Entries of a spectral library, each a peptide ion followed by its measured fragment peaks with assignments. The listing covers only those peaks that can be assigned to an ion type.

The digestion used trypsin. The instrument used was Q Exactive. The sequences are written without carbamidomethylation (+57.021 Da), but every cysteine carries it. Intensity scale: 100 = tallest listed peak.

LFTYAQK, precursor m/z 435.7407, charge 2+
101.0713:8 "immonium Q"|120.0812:100 "immonium F"|129.1026:35 "y1-H2O"|130.0868:13 "y1-NH3"|136.0760:20 "immonium Y"
147.1130:16 "y1"|200.1031:5 "internal AQ"|233.1648:33 "a2"|235.1081:3 "internal YA"|237.1248:14 "internal TY-CO"
257.1612:9 "y2-H2O"|258.1454:20 "y2-NH3"|265.1184:14 "internal TY"|275.1718:6 "y2"|336.1569:6 "internal TYA"
346.2096:16 "y3"|509.2706:3 "y4"|610.3190:16 "y5"|757.3834:5 "y6"
Assignment confidence: confident

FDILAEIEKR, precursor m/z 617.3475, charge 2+
86.0972:58 "immonium L/I"|102.0555:2 "immonium E"|120.0812:18 "immonium F"|157.1338:1 "internal LA-CO"|175.1193:12 "y1"
185.1290:2 "internal LA"|199.1808:6 "internal IL-CO"|201.0872:1 "internal AE"|201.1235:3 "internal DI-CO"|227.1756:4 "internal IL"
229.1191:2 "internal DI"|235.1082:11 "a2"|263.1029:32 "b2"|286.1885:1 "y2-NH3"|303.2142:18 "y2"
314.1723:3 "internal LAE"|342.2036:2 "internal DIL"|348.1937:3 "a3"|373.2154:3 "y6 2+"|376.1870:18 "b3"
415.2306:2 "y3-NH3"|427.2562:1 "internal ILAE"|432.2575:6 "y3"|486.3001:1 "y8 2+"|489.2716:1 "b4"
543.8104:1 "y9 2+"|545.3413:19 "y4"|656.3745:3 "y5-H2O"|674.3846:35 "y5"|727.4108:2 "y6-H2O"
728.4000:3 "y6-NH3"|745.4211:100 "y6"|841.4863:2 "y7-NH3"|858.5059:89 "y7"|971.5875:25 "y8"
1086.6210:10 "y9"
Assignment confidence: confident